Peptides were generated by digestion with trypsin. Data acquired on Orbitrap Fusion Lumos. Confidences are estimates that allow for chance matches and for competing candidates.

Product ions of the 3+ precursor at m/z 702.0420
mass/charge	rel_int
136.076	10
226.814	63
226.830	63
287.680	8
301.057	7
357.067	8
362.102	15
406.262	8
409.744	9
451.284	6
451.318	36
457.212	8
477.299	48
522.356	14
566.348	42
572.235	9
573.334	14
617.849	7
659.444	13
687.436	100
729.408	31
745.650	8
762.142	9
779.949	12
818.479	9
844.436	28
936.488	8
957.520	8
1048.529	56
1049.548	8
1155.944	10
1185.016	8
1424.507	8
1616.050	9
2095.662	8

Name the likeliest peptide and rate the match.
[+304.2071]-TAPLMDDVLDYDK[+304.2071] - 99%

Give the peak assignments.
- 136.08: immonium Y
- 362.10: int(MDD)
- 406.26: b1
- 451.32: y1
- 457.21: int(PLMD)
- 477.30: b2
- 566.35: y2
- 572.24: int(PLMDD)
- 659.44: a4
- 687.44: b4
- 729.41: y3
- 818.48: b5
- 844.44: y4
- 957.52: y5
- 1048.53: b7

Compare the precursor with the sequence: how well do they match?
Computed m/z 702.0424, giving -0.6 ppm error.

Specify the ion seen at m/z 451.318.
The peak at m/z 451.318 is the ion y1, which here means the last residue (K), charge 1+.

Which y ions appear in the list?
y1, y2, y3, y4 and y5.

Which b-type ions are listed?
b1, b2, b4, b5 and b7.